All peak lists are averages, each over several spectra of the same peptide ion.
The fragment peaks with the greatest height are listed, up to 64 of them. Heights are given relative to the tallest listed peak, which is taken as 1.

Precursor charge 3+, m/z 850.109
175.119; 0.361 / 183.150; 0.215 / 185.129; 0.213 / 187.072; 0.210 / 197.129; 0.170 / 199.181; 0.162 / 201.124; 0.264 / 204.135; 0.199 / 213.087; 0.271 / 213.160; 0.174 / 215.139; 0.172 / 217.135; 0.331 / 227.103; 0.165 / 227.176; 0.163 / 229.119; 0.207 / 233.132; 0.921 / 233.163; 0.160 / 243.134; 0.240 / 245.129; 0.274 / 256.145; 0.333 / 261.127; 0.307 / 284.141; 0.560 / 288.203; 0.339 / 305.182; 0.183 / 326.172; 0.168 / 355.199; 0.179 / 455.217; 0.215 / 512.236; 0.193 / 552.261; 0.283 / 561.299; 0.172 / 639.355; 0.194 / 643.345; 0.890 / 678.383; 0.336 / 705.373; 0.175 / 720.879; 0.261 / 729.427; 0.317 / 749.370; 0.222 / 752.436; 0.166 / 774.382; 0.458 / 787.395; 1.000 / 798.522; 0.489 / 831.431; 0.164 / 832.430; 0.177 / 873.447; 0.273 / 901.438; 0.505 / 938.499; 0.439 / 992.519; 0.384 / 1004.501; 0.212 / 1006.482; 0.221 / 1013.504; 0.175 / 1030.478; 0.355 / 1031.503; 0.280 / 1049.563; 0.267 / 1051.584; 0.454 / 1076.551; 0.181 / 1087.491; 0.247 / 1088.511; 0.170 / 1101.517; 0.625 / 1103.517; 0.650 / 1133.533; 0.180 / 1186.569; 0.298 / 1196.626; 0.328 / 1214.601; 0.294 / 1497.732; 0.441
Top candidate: M(ox)IPAPLLGEIPWLAENPENAATGK
Estimated confidence: confident
Chemical formula: C115H182N28O35S
Intensity explained: 34%
From protein: ATP-dependent dethiobiotin synthetase BioD 1 (bioD1, P13000)
Species: Escherichia coli
Fragment assignments:
- b2-CH4SO, 197.129
- y2, 204.135
- a2, 233.132
- b2, 261.127
- y3, 305.182
- y6, 561.299
- b6, 639.355
- y14 2+, 749.370
- b7, 752.436
- y8, 787.395
- y9, 901.438
- b9, 938.499
- y10, 1030.478
- b10, 1051.584
- y11, 1101.517
- y12, 1214.601
- y14, 1497.732

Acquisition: The sample under study is from Escherichia coli. The fragments were produced by HCD.